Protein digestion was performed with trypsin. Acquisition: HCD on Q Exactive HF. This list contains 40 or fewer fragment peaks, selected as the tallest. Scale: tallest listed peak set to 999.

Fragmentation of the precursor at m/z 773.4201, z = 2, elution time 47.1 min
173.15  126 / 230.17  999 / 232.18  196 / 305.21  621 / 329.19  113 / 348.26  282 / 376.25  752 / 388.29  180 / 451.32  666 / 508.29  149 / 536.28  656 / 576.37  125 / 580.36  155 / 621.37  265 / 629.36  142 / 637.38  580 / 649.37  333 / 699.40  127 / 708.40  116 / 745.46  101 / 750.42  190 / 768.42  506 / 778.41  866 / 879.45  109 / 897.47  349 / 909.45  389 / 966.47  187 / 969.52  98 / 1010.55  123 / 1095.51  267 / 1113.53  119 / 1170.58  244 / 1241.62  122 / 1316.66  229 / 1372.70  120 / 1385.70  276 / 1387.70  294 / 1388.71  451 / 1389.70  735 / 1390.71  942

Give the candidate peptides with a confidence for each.
* (tmtpro)-AC(cam)IEMGEK(tmtpro) (confidence 99%)

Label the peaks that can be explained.
305.21 intact tag
348.26 a1
376.25 b1
451.32 y1
508.29 a2
536.28 b2
580.36 y2
621.37 a3
637.38 y3
649.37 b3
750.42 y4-H2O
768.42 y4
778.41 b4
879.45 y5-H2O
897.47 y5
909.45 b5
966.47 b6
1010.55 y6
1095.51 b7
1170.58 y7

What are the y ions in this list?
y1, y2, y3, y4, y5, y6 and y7.

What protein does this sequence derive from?
Probable phosphoribosylformylglycinamidine synthase, chloroplastic/mitochondrial (At1g74260, Q9M8D3), residues 585 to 592 (other genes whose proteins hold it: 4).